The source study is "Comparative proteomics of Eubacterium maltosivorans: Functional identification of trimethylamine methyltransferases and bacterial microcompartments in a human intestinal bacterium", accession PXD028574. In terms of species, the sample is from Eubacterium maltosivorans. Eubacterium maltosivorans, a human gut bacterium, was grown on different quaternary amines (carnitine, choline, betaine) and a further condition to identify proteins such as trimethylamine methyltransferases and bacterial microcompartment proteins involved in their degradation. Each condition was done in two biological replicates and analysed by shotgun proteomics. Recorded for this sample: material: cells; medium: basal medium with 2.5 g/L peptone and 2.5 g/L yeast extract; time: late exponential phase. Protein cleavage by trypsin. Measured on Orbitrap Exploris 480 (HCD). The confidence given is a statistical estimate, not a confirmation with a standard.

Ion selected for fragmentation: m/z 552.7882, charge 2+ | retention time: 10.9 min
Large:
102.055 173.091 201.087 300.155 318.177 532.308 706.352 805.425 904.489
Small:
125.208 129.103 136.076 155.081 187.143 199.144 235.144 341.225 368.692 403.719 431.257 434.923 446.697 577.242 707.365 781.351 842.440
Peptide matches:
1) AEVVC(+71.04)TIGNK, probable
Molecular formula: C46H81N13O16S; Monoisotopic mass: 1103.5645 Da; Mass error: -2.4 ppm; Explained intensity: 72%; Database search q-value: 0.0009; Source protein: RNA-binding protein (CPZ25_001630, A0A4P9C657); Location: 71-80; Organism: Eubacterium maltosivorans; Order not shown by the fragments: A1-E2, G8-K10
Fragment matches: {"102.055": "imm(E)", "129.103": "y1-H2O", "173.091": "a2", "199.144": "int VV", "201.087": "b2", "300.155": "b3", "318.177": "y3", "431.257": "y4", "532.308": "y5", "706.352": "y6", "805.425": "y7", "904.489": "y8"}